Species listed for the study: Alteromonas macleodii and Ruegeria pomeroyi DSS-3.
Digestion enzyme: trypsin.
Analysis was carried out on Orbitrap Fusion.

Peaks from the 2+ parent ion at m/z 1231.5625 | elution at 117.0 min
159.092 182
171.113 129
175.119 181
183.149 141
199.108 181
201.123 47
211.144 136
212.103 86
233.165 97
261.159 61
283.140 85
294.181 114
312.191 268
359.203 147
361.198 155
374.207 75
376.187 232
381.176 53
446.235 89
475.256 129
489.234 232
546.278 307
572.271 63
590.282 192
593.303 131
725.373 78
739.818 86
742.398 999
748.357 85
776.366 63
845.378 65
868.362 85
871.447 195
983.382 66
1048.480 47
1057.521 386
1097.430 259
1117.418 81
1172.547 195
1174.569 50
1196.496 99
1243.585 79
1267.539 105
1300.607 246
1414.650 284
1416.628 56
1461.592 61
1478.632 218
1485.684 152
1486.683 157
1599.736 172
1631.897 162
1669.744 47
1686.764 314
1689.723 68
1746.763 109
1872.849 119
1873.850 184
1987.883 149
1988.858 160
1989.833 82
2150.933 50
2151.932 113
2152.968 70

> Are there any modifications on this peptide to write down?
None.

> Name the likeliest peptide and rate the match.
TPIYDWSNANGADWEPVGQWR (prob. 99%)

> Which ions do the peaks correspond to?
y1: 175.119
y2: 361.198
y4: 546.278
y6: 742.398
y7: 871.447
y8: 1057.521
y9: 1172.547
y10: 1243.585
y11: 1300.607
y12: 1414.650
y13: 1485.684
y14: 1599.736
y15: 1686.764
y16: 1872.849
y17: 1987.883
y18: 2150.933
b2: 199.108
b3: 312.191
b4: 475.256
b5: 590.282
b6: 776.366
b9: 1048.480
y6-NH3: 725.373
y15-NH3: 1669.744
b3-H2O: 294.181
b5-H2O: 572.271
b7-H2O: 845.378
a2: 171.113
int(PI-CO): 183.149
int(PI): 211.144
int(PIY): 374.207
int(PIYD): 489.234
Imm-W: 159.092
y13 iso1: 1486.683
y16 iso1: 1873.850
y18 iso1: 2151.932
Likely also present: FIDLPPGEEAC[Carbamidomethyl]FNDASWGPNPNAVNDC[Carbamidomethyl]DFSPSR (3+), giving b2 261.159, y3 359.203, b3 376.187, y4 446.235, y5 593.303, y7 868.362, y8 983.382, y9 1097.430, y10 1196.496, y11 1267.539, y13 1478.632, y15 1689.723